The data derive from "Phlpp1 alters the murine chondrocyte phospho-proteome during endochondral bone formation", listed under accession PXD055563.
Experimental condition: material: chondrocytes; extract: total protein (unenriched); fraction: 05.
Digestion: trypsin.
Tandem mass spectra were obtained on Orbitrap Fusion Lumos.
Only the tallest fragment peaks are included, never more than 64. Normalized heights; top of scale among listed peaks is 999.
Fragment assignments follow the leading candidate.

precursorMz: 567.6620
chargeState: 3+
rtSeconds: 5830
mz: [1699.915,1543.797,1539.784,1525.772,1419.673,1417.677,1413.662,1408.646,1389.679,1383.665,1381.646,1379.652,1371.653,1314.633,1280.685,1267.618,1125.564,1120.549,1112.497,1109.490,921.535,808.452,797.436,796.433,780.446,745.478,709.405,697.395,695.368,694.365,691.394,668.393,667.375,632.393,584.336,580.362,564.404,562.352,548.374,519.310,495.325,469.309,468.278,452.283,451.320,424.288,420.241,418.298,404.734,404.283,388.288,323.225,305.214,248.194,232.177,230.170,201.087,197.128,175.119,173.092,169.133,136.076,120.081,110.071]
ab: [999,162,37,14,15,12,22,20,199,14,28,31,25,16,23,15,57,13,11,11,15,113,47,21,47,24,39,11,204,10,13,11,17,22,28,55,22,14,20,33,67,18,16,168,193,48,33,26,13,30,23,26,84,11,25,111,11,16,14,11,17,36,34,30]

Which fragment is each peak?
120.081 (immonium F), 305.214 (cleaved tag), 424.288 (a1), 451.320 (y1), 452.283 (b1), 562.352 (y2-H2O), 580.362 (y2), 667.375 (a3), 691.394 (y3-H2O), 695.368 (b3), 709.405 (y3), 780.446 (y4), 808.452 (b4), 921.535 (b5)

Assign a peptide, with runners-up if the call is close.
[TMTpro]-FDQLLAEEK[TMTpro] - 99%

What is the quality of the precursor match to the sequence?
theoretical_mz=567.6620; error=0.0 ppm.

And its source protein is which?
Myosin-10 (Myh10, Q61879), residues 1453 to 1461 (other genes whose proteins hold it: 3).

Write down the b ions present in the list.
b1, b3, b4 and b5.